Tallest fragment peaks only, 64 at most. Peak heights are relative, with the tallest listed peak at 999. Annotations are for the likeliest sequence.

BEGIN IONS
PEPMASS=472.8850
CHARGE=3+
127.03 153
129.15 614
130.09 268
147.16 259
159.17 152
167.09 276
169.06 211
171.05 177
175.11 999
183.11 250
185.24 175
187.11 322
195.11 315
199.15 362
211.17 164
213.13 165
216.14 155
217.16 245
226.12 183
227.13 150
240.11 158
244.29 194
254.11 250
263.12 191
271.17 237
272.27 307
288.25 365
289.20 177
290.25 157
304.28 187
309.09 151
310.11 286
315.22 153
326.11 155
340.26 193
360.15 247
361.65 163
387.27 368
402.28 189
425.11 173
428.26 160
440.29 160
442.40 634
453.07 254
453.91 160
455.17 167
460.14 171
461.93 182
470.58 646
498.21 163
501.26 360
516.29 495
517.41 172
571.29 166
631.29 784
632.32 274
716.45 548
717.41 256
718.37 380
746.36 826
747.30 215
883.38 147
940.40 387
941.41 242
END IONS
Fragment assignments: {"175.11": "y1 +R", "288.25": "y2 +I", "387.27": "y3 +V", "516.29": "y4 +E", "631.29": "y5 +D", "746.36": "y6 +D", "883.38": "y7 +H", "442.40": "y7^2", "940.40": "y8 +G", "470.58": "y8^2", "263.12": "b2 +M(+15.99)D", "271.17": "y2-NH3", "517.41": "y4 isotope", "632.32": "y5 isotope", "747.30": "y6 isotope", "941.41": "y8 isotope"}
Candidates: {"M(+15.99)DTIGHDDEVIR": "99%"}
Modifications: oxidation on M1
Calculated mass: 1415.6351 Da
Precursor mass error: -1.4 ppm
Protein match: Ubiquitin carboxyl-terminal hydrolase 9X (Usp9x, P70398)
Position in protein: 1956-1967

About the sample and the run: The biological material was derived from Mus musculus. Recorded for this sample: material: spinal cord lysate; extract: SDS-PAGE gel slice, in-gel trypsin digest. Mass spectrometer used: Orbitrap Fusion Lumos. Low-resolution MS/MS; allow 0.5 m/z on fragment masses.